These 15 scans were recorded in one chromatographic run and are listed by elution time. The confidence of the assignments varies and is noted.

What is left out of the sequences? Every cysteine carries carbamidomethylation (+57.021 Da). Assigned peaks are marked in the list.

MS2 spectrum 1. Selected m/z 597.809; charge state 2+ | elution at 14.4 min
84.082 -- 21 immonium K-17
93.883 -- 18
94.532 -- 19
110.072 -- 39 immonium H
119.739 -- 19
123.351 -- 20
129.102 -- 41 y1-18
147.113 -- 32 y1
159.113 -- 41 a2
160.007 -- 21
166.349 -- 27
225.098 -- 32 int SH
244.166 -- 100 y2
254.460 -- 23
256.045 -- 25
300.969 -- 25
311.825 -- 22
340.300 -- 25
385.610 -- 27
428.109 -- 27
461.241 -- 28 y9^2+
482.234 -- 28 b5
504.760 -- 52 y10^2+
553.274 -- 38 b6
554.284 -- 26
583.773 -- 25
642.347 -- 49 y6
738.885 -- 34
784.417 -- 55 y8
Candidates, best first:
  SVSHAAPAETPK | 99%
Intensity explained: 59%; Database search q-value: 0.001; Protein match: Stage 0 sporulation protein A homolog (ANACAC_01255, B0MCG4); Position in protein: 119-130; Precursor neutral mass: 1193.603 Da

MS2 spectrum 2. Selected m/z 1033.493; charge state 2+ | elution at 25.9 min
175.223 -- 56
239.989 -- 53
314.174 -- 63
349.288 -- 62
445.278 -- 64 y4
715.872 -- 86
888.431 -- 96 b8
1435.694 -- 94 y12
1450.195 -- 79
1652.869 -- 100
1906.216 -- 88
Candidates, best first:
  MVQGSQKEQMMDDIAVQK | 60%
Precursor neutral mass: 2064.971 Da

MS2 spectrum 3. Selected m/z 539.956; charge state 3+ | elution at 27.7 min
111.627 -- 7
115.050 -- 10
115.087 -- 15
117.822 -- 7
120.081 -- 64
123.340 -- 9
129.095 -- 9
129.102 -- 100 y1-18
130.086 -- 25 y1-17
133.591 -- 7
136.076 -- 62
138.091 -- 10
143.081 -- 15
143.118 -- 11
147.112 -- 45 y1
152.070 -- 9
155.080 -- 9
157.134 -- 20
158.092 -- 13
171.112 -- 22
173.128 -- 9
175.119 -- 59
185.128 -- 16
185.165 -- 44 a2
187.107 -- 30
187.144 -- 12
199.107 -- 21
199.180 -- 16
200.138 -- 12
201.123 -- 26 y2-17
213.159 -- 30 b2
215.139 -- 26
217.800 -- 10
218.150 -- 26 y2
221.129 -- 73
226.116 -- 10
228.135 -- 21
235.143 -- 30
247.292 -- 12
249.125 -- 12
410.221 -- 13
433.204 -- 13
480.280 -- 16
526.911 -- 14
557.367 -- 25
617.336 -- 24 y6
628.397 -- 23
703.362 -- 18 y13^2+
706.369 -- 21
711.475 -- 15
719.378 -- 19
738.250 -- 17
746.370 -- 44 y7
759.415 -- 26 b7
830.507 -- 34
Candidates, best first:
  VLKGTEMLENADVAK | 85%
Intensity explained: 32%; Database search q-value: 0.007; Protein match: DAK2 domain protein (ANACAC_02144, B0MFP5); Position in protein: 92-106; Precursor neutral mass: 1616.846 Da

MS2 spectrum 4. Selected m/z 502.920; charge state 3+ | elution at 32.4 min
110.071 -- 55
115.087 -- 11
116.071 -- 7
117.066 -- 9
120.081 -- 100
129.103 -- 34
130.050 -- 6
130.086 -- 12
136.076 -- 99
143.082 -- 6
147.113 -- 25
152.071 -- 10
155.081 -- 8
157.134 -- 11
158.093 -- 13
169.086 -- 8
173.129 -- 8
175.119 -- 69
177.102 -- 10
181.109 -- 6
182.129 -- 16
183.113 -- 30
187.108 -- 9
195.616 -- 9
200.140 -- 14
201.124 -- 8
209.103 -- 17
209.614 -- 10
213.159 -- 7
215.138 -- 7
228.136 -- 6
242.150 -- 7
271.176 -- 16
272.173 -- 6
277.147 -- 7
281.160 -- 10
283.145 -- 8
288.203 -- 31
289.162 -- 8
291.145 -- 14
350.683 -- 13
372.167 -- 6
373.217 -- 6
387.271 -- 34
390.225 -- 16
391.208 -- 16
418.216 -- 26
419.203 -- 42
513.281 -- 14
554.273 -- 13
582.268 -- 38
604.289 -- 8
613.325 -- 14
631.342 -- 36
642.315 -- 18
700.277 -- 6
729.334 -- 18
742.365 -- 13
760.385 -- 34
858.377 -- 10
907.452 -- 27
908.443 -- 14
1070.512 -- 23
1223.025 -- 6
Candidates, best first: no reliable match
Precursor neutral mass: 1505.738 Da

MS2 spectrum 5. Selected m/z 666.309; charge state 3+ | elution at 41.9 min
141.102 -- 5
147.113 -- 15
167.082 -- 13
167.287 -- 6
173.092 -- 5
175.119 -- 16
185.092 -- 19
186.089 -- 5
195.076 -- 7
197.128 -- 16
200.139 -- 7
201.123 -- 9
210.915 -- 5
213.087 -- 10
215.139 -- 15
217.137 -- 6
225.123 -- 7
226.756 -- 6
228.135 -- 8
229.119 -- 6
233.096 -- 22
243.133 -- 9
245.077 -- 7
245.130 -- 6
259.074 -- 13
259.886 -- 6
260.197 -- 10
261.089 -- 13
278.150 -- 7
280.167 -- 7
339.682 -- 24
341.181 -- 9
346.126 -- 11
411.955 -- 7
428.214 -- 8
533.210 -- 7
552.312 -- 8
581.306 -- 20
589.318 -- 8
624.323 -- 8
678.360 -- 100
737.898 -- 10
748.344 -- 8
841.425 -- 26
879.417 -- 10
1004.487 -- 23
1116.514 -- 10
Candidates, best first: none found
Precursor neutral mass: 1995.905 Da

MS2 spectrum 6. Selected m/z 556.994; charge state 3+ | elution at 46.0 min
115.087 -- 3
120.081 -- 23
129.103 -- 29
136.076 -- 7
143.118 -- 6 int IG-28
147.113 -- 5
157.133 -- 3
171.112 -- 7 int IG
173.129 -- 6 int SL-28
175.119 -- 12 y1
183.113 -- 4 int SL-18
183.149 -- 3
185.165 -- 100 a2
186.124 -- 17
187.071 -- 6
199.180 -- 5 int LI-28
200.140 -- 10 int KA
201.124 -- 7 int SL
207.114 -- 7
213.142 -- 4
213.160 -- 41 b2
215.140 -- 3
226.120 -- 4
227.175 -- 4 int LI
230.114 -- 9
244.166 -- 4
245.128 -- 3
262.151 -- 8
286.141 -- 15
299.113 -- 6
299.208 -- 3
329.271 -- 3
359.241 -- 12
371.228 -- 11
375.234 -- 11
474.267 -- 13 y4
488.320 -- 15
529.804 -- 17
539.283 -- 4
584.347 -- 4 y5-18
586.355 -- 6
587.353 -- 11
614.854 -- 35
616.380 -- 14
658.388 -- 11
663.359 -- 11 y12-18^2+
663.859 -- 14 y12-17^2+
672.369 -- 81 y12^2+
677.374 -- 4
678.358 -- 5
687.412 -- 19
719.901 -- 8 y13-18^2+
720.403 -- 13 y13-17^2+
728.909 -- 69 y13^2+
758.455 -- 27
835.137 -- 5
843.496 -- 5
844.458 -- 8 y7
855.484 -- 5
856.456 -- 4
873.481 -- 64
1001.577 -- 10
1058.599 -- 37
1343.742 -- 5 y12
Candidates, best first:
  VLIGIESLNQKALDR | 55%
Precursor neutral mass: 1667.960 Da

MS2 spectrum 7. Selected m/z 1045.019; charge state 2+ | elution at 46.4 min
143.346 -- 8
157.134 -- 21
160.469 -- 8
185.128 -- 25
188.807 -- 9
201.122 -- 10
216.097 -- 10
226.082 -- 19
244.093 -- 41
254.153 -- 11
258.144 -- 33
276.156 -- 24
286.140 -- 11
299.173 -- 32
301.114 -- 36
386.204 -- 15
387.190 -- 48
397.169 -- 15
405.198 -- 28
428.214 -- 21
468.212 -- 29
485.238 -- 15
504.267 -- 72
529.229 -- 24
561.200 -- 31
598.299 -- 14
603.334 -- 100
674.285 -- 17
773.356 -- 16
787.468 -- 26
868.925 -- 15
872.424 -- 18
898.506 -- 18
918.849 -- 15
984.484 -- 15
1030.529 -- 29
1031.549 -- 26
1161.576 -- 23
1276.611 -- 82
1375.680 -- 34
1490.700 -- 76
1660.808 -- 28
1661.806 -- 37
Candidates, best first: unknown
Precursor neutral mass: 2088.023 Da

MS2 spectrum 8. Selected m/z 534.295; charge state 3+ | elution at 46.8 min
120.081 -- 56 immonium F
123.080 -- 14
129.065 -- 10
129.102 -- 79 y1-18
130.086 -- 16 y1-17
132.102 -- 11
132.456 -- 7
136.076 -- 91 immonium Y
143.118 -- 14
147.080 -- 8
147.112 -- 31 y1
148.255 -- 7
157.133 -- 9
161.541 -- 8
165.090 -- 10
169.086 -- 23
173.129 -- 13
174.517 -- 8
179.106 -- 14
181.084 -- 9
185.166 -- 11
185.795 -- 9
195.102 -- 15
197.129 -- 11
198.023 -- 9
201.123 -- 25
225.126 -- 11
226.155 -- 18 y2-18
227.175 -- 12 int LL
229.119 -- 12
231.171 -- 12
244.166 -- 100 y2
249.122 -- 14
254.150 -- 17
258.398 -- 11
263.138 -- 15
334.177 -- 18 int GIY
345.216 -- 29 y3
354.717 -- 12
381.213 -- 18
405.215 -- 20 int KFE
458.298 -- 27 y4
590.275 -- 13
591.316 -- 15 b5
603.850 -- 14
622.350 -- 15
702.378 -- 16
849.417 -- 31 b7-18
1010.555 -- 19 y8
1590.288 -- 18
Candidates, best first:
  EGIYKFEYLLTPK | 90%
Intensity explained: 56%; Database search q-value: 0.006; Protein match: DUF2207 domain-containing protein (ANACAC_02984, B0MHM2); Position in protein: 135-147; Precursor neutral mass: 1599.863 Da

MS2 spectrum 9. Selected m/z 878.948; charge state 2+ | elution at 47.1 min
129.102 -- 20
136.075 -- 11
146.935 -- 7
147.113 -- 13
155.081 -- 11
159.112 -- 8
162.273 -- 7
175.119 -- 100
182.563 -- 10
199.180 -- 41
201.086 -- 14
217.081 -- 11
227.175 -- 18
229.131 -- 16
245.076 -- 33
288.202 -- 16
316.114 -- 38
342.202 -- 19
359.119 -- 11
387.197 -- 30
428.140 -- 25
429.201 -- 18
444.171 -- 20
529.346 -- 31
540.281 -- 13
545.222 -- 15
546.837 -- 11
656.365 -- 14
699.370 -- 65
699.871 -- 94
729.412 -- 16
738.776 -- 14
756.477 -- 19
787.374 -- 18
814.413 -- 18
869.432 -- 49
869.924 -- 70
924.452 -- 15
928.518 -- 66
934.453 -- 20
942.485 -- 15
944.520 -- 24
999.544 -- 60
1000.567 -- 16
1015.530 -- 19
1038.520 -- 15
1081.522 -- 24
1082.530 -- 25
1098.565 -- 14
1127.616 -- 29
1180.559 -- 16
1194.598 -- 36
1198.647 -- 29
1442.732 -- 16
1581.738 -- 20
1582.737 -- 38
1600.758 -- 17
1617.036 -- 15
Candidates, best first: no reliable match
Precursor neutral mass: 1755.881 Da

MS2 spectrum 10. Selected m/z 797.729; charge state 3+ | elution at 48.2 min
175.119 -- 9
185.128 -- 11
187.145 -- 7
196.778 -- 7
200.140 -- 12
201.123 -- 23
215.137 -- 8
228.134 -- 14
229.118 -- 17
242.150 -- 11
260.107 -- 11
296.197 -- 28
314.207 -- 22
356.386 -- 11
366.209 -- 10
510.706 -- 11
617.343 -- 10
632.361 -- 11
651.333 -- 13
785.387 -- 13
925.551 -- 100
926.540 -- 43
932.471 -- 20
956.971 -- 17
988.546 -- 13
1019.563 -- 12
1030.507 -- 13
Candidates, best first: no peptide assigned
Precursor neutral mass: 2390.165 Da

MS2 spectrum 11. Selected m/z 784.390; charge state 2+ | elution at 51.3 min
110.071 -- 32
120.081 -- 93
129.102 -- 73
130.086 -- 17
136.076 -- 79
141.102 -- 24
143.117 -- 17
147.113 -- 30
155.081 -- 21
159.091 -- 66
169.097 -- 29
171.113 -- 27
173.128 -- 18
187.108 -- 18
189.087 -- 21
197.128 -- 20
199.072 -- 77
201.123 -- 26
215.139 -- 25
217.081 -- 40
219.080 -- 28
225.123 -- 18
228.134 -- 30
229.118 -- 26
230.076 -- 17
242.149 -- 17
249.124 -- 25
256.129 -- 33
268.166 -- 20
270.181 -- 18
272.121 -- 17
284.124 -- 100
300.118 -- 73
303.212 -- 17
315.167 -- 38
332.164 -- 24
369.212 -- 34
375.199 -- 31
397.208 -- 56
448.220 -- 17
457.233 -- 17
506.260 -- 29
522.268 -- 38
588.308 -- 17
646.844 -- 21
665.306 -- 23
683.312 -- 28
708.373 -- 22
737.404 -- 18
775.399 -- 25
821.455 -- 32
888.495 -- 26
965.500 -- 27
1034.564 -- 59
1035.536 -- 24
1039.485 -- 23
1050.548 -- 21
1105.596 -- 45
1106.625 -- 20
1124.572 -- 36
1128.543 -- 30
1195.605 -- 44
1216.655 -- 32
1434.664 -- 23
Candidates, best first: unassigned
Precursor neutral mass: 1566.765 Da

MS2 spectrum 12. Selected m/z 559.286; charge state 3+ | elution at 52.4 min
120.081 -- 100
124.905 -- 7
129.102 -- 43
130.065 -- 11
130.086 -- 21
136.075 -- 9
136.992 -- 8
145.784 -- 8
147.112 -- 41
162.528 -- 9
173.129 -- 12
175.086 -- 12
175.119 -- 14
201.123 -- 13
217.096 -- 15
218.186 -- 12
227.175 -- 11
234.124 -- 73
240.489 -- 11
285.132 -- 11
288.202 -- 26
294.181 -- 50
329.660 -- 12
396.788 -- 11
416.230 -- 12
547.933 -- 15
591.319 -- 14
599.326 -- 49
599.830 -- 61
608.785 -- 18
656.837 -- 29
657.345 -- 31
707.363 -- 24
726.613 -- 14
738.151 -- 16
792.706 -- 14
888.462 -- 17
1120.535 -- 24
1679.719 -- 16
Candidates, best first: unidentified
Precursor neutral mass: 1674.836 Da

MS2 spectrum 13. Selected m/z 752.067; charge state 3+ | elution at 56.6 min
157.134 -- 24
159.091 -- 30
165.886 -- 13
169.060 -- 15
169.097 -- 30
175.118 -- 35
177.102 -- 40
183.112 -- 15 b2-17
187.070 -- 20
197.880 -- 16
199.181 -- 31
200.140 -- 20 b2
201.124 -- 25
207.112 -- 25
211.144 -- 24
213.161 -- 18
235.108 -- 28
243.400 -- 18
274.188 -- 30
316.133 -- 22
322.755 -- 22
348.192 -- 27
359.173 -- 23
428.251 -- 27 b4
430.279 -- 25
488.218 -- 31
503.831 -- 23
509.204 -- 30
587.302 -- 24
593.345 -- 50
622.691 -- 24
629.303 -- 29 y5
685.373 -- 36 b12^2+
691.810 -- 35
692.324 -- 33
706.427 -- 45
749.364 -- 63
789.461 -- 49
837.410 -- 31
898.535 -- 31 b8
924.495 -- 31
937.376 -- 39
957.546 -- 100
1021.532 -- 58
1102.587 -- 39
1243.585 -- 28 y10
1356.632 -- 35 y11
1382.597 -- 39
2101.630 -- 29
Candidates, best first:
  KADIIMILINDEKQATM[Oxidation]YK | 40%
Precursor neutral mass: 2253.179 Da

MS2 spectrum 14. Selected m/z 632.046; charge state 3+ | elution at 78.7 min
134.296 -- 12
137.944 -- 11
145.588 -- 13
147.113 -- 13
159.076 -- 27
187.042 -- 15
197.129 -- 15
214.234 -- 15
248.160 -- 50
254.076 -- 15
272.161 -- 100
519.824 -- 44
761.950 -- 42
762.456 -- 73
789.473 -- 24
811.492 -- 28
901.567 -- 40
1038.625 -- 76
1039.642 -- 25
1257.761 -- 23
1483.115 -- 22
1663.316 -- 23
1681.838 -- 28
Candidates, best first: none found
Precursor neutral mass: 1893.116 Da

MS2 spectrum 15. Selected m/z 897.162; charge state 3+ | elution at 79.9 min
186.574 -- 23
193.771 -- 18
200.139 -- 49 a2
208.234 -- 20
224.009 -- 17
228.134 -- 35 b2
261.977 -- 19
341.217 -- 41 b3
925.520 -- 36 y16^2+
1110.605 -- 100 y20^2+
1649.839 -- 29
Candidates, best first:
  NLLEPGDTPHDNQQFLLILSAIIK | 60%
Precursor neutral mass: 2688.464 Da

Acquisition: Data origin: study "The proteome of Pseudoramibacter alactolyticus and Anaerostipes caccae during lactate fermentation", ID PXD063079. The study's record names Anaerostipes caccae and Pseudoramibacter alactolyticus. Proteomics of the chain-elongating bacteria Pseudoramibacter alactolyticus and Anaerostipes caccae grown on lactate with added acetate. For P. alactolyticus, the effect of leaving out acetate on the soluble proteome was also tested by comparing cultures grown on lactate with and without acetate. Sample conditions: material: cells; time: mid-exponential phase. Digestion enzyme: trypsin. Spectra were recorded on Q Exactive using HCD fragmentation.